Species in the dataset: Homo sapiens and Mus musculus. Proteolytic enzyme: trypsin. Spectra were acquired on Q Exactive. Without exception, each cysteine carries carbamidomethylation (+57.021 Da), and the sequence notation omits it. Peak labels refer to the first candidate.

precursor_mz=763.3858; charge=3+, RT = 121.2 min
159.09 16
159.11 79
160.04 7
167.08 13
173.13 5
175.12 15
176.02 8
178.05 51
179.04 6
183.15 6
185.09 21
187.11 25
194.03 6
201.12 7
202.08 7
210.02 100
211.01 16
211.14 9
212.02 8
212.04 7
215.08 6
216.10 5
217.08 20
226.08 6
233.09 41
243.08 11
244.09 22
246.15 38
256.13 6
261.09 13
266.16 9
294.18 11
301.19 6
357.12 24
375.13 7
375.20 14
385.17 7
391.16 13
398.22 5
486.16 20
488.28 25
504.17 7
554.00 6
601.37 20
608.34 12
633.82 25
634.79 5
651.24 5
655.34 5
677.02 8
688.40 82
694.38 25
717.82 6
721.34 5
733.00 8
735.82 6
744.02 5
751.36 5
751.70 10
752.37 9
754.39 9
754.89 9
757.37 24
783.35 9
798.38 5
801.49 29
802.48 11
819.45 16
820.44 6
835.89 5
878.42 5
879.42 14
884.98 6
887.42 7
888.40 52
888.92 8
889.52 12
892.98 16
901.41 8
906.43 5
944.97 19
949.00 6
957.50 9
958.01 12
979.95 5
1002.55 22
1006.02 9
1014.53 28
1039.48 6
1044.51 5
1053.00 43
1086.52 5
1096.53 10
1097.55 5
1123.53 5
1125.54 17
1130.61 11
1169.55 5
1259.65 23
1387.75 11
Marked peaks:
175.12: y1
233.09: a2
243.08: b2-H2O
246.15: y2
261.09: b2
301.19: y5++
357.12: b3-H2O
375.13: b3
375.20: y3
391.16: NEF internal
398.22: FIH internal
486.16: b4-H2O
488.28: y4
504.17: b4
601.37: y5
634.79: b10-H2O++
651.24: b5
688.40: y6
694.38: y12++
735.82: b12-NH3++
754.39: y13-NH3++
754.89: y13-NH3++ isotope
757.37: precursor-H2O+++
801.49: y7
819.45: y14++
892.98: y15++
949.00: y16-NH3++
957.50: y16++
958.01: y16++ isotope
1002.55: y9
1006.02: y17-NH3++
1014.53: y17++
1130.61: y10
1259.65: y11
1387.75: y12
Best candidate: EMNEFIHKEQNSLSLLEAR (99%)
PTMs: none
Calculated monoisotopic mass: 2287.1267 Da
Precursor error: +3.9 ppm
Explained intensity: 41%
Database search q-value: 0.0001
Species: Homo sapiens
Order not shown by the fragments: E1-M2, I6-H7, N11-S12